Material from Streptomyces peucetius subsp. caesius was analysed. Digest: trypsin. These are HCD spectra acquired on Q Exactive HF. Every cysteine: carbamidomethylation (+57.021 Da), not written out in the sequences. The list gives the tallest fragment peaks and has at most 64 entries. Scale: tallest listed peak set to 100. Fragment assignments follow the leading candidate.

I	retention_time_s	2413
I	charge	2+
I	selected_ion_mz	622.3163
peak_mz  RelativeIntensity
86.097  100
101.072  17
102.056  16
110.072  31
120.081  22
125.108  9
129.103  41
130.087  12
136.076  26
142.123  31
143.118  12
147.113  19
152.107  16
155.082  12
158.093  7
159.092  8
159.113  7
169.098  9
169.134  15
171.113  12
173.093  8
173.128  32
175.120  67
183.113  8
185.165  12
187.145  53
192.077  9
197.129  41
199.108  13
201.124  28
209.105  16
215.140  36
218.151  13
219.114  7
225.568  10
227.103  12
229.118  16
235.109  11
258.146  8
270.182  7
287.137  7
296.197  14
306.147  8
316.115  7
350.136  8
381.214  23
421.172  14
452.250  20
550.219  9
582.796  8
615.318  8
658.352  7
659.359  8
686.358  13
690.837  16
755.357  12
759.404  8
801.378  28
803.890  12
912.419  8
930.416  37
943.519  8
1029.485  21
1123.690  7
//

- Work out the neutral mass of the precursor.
  With 1.00728 as the proton mass, (m/z − 1.00728) × 2 = 1242.618 Da.

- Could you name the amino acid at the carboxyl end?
  The residue is lysine (K).

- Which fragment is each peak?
  immonium L/I at 86.097, immonium E at 102.056, y1-H2O+ at 129.103, y1-NH3+ at 130.087, immonium Y at 136.076, y1+ at 147.113, a2+ at 187.145, b2-H2O+ at 197.129, y2-NH3+ at 201.124, b2+ at 215.140, y2+ at 218.151, VE internal at 229.118, AY internal at 235.109, b3-H2O+ at 296.197, AYA internal at 306.147, EDA internal at 316.115, DAY internal at 350.136, y3+ at 381.214, DAYA internal at 421.172, y4+ at 452.250, y5+ at 615.318, y6+ at 686.358, y7+ at 801.378, y8-H2O+ at 912.419, y8+ at 930.416, y9+ at 1029.485

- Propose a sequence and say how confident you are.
  LTVEDAYAYAK
ID confidence: 99%

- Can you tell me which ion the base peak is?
  m/z 86.097 is due to immonium L/I, that is, the immonium ion of leucine or isoleucine.

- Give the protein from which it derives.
  NADH-quinone oxidoreductase (OGH68_21240, A0ABY6I9P7), residues 338 to 348.

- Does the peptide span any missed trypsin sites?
  Missed sites: 0.